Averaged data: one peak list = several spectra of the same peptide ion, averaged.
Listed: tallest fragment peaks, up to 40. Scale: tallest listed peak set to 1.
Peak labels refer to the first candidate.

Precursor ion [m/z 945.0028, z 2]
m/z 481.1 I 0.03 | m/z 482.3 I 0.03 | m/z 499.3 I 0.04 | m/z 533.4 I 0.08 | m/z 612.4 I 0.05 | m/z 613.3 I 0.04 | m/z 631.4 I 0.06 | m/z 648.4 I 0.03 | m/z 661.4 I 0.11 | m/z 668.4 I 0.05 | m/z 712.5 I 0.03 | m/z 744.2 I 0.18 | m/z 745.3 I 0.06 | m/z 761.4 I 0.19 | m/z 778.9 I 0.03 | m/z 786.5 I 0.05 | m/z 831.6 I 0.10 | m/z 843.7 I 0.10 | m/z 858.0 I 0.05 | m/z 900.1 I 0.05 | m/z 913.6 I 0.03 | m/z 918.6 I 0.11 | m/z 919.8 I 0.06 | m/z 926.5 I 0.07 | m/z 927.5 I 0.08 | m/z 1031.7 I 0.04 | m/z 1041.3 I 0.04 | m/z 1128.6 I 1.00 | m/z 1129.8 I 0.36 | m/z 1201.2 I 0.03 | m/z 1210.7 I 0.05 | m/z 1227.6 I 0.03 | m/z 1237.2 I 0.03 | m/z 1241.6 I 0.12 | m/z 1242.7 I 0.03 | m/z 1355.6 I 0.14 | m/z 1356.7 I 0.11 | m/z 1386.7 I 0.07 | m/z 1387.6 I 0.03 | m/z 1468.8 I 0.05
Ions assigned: 533.4 y5, 661.4 y6 +Q, 831.6 y8 +GI, 918.6 y9 +S, 1031.7 y10 +L, 1128.6 y11 +P, 1241.6 y12 +L, 1355.6 y13 +N, 1468.8 y14 +L, 648.4 b6, 761.4 b7 +L, 631.4 b6-NH3, 744.2 b7-NH3, 1210.7 b12-H2O, 745.3 b7-NH3+i, 1242.7 y12+i
Possible identities: {"MMSALNLPLSGIQSTLGR": "very high"}
Intensity explained: 61%
Residues whose order the peaks leave open: M1-A4, G11-I12, S14-R18

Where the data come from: The analysed material came from Escherichia coli. Ions fragmented via CID. Fragment m/z values are accurate only to about 0.5.